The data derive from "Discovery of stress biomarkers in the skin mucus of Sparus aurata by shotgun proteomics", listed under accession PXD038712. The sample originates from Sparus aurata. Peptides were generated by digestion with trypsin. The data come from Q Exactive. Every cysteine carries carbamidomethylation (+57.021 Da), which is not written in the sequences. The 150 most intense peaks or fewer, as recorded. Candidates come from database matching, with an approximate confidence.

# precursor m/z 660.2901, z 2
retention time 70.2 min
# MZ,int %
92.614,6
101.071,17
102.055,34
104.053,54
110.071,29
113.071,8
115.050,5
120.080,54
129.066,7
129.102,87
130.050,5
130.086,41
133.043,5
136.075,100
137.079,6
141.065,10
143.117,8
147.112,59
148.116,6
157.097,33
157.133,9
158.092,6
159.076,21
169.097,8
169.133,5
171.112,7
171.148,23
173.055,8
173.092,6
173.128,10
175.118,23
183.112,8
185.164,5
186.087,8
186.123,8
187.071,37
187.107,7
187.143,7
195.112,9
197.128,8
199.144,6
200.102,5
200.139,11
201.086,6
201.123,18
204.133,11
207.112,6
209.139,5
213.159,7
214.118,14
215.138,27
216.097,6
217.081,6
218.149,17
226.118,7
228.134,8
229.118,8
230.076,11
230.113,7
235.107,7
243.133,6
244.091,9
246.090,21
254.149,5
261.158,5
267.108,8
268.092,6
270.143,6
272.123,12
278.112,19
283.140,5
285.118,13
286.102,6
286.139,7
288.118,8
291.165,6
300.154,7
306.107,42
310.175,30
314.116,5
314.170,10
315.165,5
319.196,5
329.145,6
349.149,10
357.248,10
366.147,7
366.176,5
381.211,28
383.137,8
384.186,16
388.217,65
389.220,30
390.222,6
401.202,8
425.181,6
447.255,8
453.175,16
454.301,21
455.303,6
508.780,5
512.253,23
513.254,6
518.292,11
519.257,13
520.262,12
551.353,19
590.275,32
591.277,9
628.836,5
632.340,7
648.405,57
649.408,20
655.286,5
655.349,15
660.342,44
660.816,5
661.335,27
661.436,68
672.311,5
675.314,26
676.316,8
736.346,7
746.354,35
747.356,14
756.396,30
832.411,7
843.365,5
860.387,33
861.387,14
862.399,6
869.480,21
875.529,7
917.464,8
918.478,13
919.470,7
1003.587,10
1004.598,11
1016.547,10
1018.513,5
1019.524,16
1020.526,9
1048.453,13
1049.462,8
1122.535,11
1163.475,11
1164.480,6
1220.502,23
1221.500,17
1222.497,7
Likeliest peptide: VGDGMNAYMAYK
Match probability: 99%
Elemental formula: C57H86N14O18S2
Theoretical neutral mass: 1318.5686 Da
Mass error: -2.2 ppm
Bond coverage: 11 of 11
Source protein: Sorting nexin-2 (SNX2, A0A671UT52)
Organism: Sparus aurata
Measured neutral mass: 1318.566 Da
Order taken from the database: none
Annotation:
147.11  y(1)
310.18  y(2)
381.21  y(3)
512.25  y(4)
675.31  y(5)
746.35  y(6)
860.39  y(7)
1048.45  y(9)
1163.48  y(10)
1220.50  y(11)
157.10  b(2)
272.12  b(3)
329.15  b(4)
130.09  y(1)-17
843.37  y(7)-17
129.10  a(2)
230.08  int(GDG)
349.15  int(NAY)
366.15  int(AYM)
104.05  imm M
136.08  imm Y
137.08  imm Y 13C
148.12  y(1) 13C
513.25  y(4) 13C
676.32  y(5) 13C
747.36  y(6) 13C
861.39  y(7) 13C
1049.46  y(9) 13C
1164.48  y(10) 13C
1221.50  y(11) 13C
1222.50  y(11) 13C2
Probable co-eluting peptide: GEITGEVLMPSGK (2+, m/z 659.34): b(2) 187.07, y(2) 204.13, y(3) 291.17, b(3) 300.15, y(4) 388.22, b(4) 401.20, y(5) 519.26, y(6) 632.34, y(10) 1018.51